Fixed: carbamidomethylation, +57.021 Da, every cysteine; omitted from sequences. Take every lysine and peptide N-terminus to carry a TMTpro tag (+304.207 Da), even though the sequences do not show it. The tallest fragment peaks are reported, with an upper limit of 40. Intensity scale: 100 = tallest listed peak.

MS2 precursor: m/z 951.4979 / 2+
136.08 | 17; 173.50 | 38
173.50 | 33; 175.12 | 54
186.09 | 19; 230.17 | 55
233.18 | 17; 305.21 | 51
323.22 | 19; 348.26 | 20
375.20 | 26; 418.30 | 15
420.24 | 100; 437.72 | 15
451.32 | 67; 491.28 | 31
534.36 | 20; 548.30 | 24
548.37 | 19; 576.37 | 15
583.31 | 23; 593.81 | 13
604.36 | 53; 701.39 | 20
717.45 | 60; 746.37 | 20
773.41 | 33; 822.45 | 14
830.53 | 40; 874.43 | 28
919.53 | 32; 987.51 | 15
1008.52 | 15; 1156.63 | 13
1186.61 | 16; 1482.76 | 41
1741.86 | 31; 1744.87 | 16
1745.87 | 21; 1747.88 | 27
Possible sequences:
1) DYYQLQAVLEAER: high
Modifications: only the fixed ones
Calculated mass: 1900.9855 Da
Precursor mass error: -2.3 ppm
Intensity explained: 34%
Cleavages seen: 8 of 12
Protein's organism: Rattus norvegicus
Neutral mass: 1900.981 Da
Residues the ladder does not order: Q6-A7, V8-E10, A11-E12
Assigned peaks: 136.08 is imm(Y); 175.12 is y1; 305.21 is tag ion; 375.20 is y3; 420.24 is b1; 583.31 is b2; 746.37 is b3; 874.43 is b4; 987.51 is b5; 1156.63 is y10; 1186.61 is b7; 1482.76 is y12

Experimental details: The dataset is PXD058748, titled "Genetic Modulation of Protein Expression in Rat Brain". Organism: Rattus norvegicus. Sample details: material: whole brain. Proteins were cut into peptides with trypsin. Instrument: Orbitrap Fusion, HCD.